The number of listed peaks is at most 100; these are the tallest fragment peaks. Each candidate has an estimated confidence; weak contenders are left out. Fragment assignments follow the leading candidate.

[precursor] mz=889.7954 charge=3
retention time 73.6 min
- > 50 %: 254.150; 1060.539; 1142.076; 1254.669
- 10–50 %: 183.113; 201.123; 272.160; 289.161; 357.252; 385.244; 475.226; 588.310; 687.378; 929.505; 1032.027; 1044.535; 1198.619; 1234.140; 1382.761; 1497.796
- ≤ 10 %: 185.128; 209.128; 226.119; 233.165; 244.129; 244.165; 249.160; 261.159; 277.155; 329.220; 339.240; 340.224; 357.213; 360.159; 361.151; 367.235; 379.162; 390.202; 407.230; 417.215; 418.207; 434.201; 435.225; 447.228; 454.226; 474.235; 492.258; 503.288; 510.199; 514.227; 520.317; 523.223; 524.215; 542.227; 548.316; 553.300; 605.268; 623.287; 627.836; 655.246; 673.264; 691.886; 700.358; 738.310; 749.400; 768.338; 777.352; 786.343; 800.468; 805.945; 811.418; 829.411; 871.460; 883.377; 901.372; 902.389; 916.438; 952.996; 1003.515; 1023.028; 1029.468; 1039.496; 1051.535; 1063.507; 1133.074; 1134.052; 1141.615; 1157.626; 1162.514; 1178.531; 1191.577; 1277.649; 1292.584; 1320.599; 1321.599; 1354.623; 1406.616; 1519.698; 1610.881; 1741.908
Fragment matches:
289.161 → y3
418.207 → y4
475.226 → y5
588.310 → y6
687.378 → y7
800.468 → y8
929.505 → y9
1044.535 → y10
1157.626 → y11
1254.669 → y12
627.836 → y12²⁺
1382.761 → y13
691.886 → y13²⁺
1497.796 → y14
749.400 → y14²⁺
1610.881 → y15
805.945 → y15²⁺
1741.908 → y16
871.460 → y16²⁺
952.996 → y17²⁺
1003.515 → y18²⁺
1032.027 → y19²⁺
1060.539 → y20²⁺
1142.076 → y21²⁺
1198.619 → y22²⁺
1234.140 → y23²⁺
1277.649 → y24²⁺
201.123 → b2
272.160 → b3
385.244 → b4
548.316 → b5
1023.028 → y19-H2O²⁺
1051.535 → y20-H2O²⁺
1133.074 → y21-H2O²⁺
183.113 → b2-H2O
254.150 → b3-H2O
367.235 → b4-H2O
1039.496 → b10-H2O
244.165 → a3
357.252 → a4
520.317 → a5
185.128 → int(AI)
244.129 → int(DK)
249.160 → int(IY-CO)
277.155 → int(IY)
339.240 → int(KPI)
357.213 → int(LDK)
360.159 → int(MLD)
379.162 → int(YGGT)
435.225 → int(SAIY)
523.223 → int(YMLD)
Potential peptides:
1) LSAIYGGTYMLDKPIDEIVLGEGGR	near certain
PTMs: none
Precursor error: +0.7 ppm
Matched intensity: 80%
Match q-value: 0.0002
Source protein: Rab GDP dissociation inhibitor (PSYICH_LOCUS1420, A0A9P0G5Q4)
Protein positions: 240-264
Organism: Psylliodes chrysocephalus
Precursor neutral mass: 2666.364 Da

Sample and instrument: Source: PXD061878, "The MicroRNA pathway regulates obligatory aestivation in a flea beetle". Organism: Psylliodes chrysocephalus. Sample details: material: whole body, adult females (pool of 4). Enzymatic digestion was performed using trypsin. The instrument in this experiment was Q Exactive; ions were fragmented by HCD.